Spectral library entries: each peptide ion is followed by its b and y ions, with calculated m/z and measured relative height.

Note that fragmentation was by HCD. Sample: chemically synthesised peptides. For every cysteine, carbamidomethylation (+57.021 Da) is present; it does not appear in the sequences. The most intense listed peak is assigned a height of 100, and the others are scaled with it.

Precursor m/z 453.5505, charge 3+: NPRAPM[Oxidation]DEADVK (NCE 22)
147.11[10] = y1
212.10[3] = b2
216.63[1] = y4++
220.12[3] = b4++
246.18[96] = y2
268.65[6] = b5++
338.66[4] = y6++
342.17[16] = b6++
361.21[4] = y3
368.20[6] = b3
399.68[9] = b7++
412.18[4] = y7++
432.25[29] = y4
439.24[21] = b4
460.71[26] = y8++
464.20[12] = b8++
496.22[12] = y9++
499.72[6] = b9++
557.24[37] = b10++
561.29[15] = y5
574.27[26] = y10++
622.80[100] = y11++
676.31[56] = y6
683.33[4] = b6
798.36[1] = b7
823.35[4] = y7
920.40[1] = y8

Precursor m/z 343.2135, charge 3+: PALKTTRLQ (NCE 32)
147.08[33] = y1
169.10[56] = b2
260.16[13] = y2
282.18[14] = b3
373.73[10] = y6++
384.74[8] = b7++
416.26[13] = y3
517.31[63] = y4
618.36[100] = y5
746.45[47] = y6

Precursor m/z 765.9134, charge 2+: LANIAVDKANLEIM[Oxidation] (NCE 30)
166.05[83] = y1
185.13[28] = b2
279.14[79] = y2
299.17[100] = b3
412.26[16] = b4
483.29[14] = b5
505.79[3] = b10++
521.26[3] = y4
582.36[7] = b6
697.39[3] = b7
834.44[6] = y7
896.52[5] = b9
949.47[20] = y8
1010.56[9] = b10
1048.53[20] = y9
1119.57[38] = y10
1123.65[8] = b11
1232.66[5] = y11
1252.69[17] = b12
1365.77[3] = b13

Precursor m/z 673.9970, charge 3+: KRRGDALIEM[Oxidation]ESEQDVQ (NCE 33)
147.08[39] = y1
246.14[4] = y2
307.18[6] = b5++
342.70[1] = b6++
399.24[5] = b7++
441.30[2] = b3
455.78[14] = b8++
520.30[22] = b9++
593.82[13] = b10++
613.35[6] = b5
658.34[28] = b11++
701.86[9] = b12++
766.38[30] = b13++
830.41[11] = b14++
887.92[100] = b15++
937.46[11] = b16++

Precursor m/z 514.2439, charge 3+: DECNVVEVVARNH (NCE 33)
156.08[67] = y1
245.08[77] = b2
249.13[5] = y4++
270.12[11] = y2
298.67[21] = y5++
348.20[33] = y6++
405.11[20] = b3
412.72[51] = y7++
426.22[21] = y3
462.26[91] = y8++
497.26[80] = y4
511.79[34] = y9++
519.15[11] = b4
568.81[37] = y10++
596.33[100] = y5
618.22[22] = b5
648.83[54] = y11++
695.39[66] = y6
717.29[3] = b6
824.44[88] = y7
846.33[3] = b7
923.51[56] = y8
1022.57[8] = y9

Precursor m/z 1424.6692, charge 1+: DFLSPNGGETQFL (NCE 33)
132.10[3] = y1
263.10[33] = b2
279.17[6] = y2
376.19[25] = b3
407.23[7] = y3
463.22[17] = b4
508.28[5] = y4
560.27[4] = b5
731.34[6] = b7
751.36[7] = y7
788.36[6] = b8
917.40[8] = b9
962.46[100] = y9
1018.45[6] = b10
1049.49[16] = y10
1146.51[4] = b11

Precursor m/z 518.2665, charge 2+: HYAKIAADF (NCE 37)
166.09[74] = y1
281.11[45] = y2
301.13[100] = b2
307.18[7] = b5++
342.70[17] = b6++
352.15[5] = y3
372.17[22] = b3
378.21[8] = b7++
423.19[2] = y4
435.73[17] = b8++
500.26[22] = b4
536.27[3] = y5
613.35[11] = b5
664.37[6] = y6
684.38[18] = b6
735.40[16] = y7
755.42[10] = b7
870.45[4] = b8
898.47[8] = y8

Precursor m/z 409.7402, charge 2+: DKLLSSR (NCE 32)
175.12[18] = y1
244.13[16] = b2
262.15[4] = y2
349.18[28] = y3
352.23[5] = y6++
357.21[17] = b3
462.27[88] = y4
470.30[2] = b4
575.35[100] = y5

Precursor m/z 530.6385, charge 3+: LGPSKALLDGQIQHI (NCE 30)
132.10[10] = y1
171.11[36] = b2
242.15[5] = b5++
255.66[4] = y4++
269.16[69] = y2
334.21[6] = b7++
348.20[3] = y6++
355.20[3] = b4
397.22[27] = y3
405.71[6] = y7++
448.27[2] = b9++
462.25[8] = y8++
483.29[5] = b5
510.30[48] = y4
540.81[4] = b11++
554.33[22] = b6
618.36[16] = y11++
638.36[8] = y5
661.88[19] = y12++
667.41[53] = b7
695.38[47] = y6
710.40[53] = y13++
729.91[18] = b14++
738.91[100] = y14++
780.50[12] = b8
810.41[65] = y7
895.52[6] = b9
923.49[20] = y8
952.55[4] = b10
1036.58[11] = y9
1080.60[9] = b11
1107.62[11] = y10

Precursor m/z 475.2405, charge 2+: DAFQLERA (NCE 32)
187.07[23] = b2
246.16[16] = y2
308.67[2] = y5++
334.14[7] = b3
375.20[29] = y3
382.21[10] = y6++
462.20[2] = b4
488.28[100] = y4
616.34[93] = y5
763.41[53] = y6

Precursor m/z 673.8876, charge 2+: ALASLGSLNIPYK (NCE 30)
147.11[20] = y1
185.13[65] = b2
256.17[24] = b3
310.18[9] = y2
343.20[22] = b4
407.23[97] = y3
456.28[3] = b5
502.79[3] = y9++
513.30[2] = b6
520.31[9] = y4
581.83[2] = y11++
634.36[9] = y5
713.42[2] = b8
747.44[10] = y6
827.46[3] = b9
834.47[21] = y7
891.49[100] = y8
940.55[4] = b10
1004.58[24] = y9
1091.61[28] = y10
1162.65[25] = y11

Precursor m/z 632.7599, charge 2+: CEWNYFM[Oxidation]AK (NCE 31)
147.11[15] = y1
218.15[15] = y2
290.08[100] = b2
365.19[32] = y3
476.16[19] = b3
512.25[39] = y4
590.20[9] = b4
675.32[43] = y5
753.27[5] = b5
789.36[58] = y6
975.44[74] = y7
1104.48[8] = y8

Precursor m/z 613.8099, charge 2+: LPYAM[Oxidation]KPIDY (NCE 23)
182.08[5] = y1
211.14[12] = b2
297.11[9] = y2
374.21[5] = b3
409.22[2] = b7++
445.24[3] = b4
465.76[9] = b8++
507.24[4] = y4
508.74[10] = y8++
523.27[31] = b9++
557.27[100] = y9++
592.28[3] = b5
635.34[4] = y5
720.37[6] = b6
782.38[7] = y6
817.43[1] = b7
853.41[12] = y7
930.51[9] = b8
1016.48[25] = y8
1045.54[3] = b9
1113.53[5] = y9